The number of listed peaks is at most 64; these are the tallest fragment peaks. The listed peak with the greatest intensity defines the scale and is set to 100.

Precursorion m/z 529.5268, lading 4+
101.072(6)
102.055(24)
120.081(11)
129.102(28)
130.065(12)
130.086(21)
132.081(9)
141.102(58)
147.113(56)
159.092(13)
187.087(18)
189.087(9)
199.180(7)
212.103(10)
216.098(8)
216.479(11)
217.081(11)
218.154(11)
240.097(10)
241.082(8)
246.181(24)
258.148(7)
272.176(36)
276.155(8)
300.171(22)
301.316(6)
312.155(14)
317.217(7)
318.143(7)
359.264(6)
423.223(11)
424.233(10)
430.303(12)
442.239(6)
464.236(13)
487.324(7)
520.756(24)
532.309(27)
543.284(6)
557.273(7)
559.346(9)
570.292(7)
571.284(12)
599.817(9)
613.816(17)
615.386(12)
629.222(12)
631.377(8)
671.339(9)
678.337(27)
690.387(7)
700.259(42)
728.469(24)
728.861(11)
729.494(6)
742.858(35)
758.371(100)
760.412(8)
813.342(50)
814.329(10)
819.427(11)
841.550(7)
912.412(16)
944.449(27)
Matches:
1) RTPSEAERWLEEVSQVAK (prob. 0.99)
Mods: none; Formula: C91H147N27O31; Calculated mass: 2114.0756 Da; Organism: Mus musculus; Observed mass: 2114.078 Da; Residues the ladder does not order: R1-S4, A6-R8, S14-Q15, V16-A17
Matched peaks: 147.113 is y1; 742.858 is b12++; 129.102 is y1-H2O; 678.337 is b11++; 532.309 is y5; 102.055 is imm(E); 130.086 is y1-NH3; 613.816 is b10++; 159.092 is imm(W); 464.236 is b8++; 571.284 is b5; 424.233 is b4-H2O; 760.412 is y7; 631.377 is y6; 557.273 is b9++; 317.217 is y3; 101.072 is imm(Q); 543.284 is a5; 442.239 is b4
Likely interfering peptide: LWSTFFEK (2+), giving 276.155 is y2; 300.171 is b2; 423.223 is y3; 570.292 is y4; 671.339 is y5; 758.371 is y6; 944.449 is y7

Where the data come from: Taxonomy: Mus musculus. Sample details: strain: C57BL/10J; extract: SDS lysate, MED FASP LysC and trypsin digest. The digestion used trypsin. The spectra come from Q Exactive HF, and fragmentation was by HCD.